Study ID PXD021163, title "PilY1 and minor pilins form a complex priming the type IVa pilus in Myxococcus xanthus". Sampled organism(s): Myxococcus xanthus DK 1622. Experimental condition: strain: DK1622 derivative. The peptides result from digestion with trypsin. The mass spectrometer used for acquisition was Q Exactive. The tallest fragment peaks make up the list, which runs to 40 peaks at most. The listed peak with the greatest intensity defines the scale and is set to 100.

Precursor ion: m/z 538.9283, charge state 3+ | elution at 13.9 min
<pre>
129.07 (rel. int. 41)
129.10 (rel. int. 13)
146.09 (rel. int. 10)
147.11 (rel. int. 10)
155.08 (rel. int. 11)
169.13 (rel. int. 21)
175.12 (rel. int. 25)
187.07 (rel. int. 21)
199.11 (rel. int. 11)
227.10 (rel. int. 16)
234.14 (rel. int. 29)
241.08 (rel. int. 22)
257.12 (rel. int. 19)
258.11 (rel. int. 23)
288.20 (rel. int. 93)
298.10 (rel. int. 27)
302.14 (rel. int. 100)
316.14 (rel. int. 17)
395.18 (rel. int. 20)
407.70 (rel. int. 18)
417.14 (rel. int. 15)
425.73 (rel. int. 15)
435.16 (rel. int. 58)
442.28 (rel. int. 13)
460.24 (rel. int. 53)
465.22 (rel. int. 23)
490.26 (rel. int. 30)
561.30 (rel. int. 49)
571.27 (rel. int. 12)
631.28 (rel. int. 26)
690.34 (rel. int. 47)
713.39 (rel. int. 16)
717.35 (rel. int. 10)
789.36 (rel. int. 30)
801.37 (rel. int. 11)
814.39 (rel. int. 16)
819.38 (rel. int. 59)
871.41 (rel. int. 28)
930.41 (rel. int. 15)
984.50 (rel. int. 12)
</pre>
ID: C[+57.0215]HHPVIGPEQPESK, near certain
Mods: carbamidomethylation on C1; Precursor mass error: +0.6 ppm; Intensity explained: 33%; Bonds covered: 9 of 13; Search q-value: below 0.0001; Protein match: Uncharacterized protein (MXAN_0144, Q1DFZ6); Position in protein: 624-637
Fragment matches: y1-H2O (129.10); y1 (147.11); y2 (234.14); b2 (298.10); b5^2 (316.14); y7^2 (407.70); b3-H2O (417.14); b3 (435.16); y4 (460.24); y5-NH3 (571.27); b5 (631.28); y6 (717.35); b7 (801.37); y7 (814.39); y8 (871.41); y9 (984.50)